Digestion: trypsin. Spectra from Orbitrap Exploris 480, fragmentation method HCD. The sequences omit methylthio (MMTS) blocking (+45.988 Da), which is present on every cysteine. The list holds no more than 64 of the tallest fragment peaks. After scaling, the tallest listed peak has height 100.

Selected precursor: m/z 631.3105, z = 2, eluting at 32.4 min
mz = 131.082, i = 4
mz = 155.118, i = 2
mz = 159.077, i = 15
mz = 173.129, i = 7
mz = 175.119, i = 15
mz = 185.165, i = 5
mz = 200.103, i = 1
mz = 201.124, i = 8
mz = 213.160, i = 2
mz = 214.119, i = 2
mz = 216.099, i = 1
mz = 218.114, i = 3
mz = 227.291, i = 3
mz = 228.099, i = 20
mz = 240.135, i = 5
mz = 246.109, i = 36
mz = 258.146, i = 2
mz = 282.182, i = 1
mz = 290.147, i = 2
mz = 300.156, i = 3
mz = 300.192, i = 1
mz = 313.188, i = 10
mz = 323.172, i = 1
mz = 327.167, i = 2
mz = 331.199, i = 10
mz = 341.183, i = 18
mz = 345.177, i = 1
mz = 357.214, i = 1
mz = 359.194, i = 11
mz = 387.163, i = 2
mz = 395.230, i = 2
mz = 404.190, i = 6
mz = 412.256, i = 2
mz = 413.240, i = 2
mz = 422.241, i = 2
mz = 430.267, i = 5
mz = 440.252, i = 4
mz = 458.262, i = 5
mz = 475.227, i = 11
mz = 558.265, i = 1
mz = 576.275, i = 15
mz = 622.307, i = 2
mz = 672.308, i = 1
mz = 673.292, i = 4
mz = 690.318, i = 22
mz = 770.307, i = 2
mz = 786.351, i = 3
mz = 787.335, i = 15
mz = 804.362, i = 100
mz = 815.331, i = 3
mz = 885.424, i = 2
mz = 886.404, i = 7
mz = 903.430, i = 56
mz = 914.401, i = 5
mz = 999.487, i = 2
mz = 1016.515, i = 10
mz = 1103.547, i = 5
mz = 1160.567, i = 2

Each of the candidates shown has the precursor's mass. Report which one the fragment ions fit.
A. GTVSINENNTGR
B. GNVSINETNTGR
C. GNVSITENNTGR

A
Series b and y, matched ions: 8 for A, 1 for B and 2 for C.

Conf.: 95%
Annotation: {"a2": 131.082, "b2": 159.077, "internal-TV-CO": 173.129, "y1": 175.119, "internal-TV": 201.124, "internal-NT": 216.099, "b3-H2O": 240.135, "b3": 258.146, "internal-VSI-H2O": 282.182, "internal-VSI": 300.192, "b4-H2O": 327.167, "b4": 345.177, "internal-NNTG": 387.163, "a5": 430.267, "b5-H2O": 440.252, "b5": 458.262, "parent-H2O++": 622.307, "y6-H2O": 672.308, "y6-NH3": 673.292, "y6": 690.318, "y7-H2O": 786.351, "y7-NH3": 787.335, "y7": 804.362, "y10": 1103.547}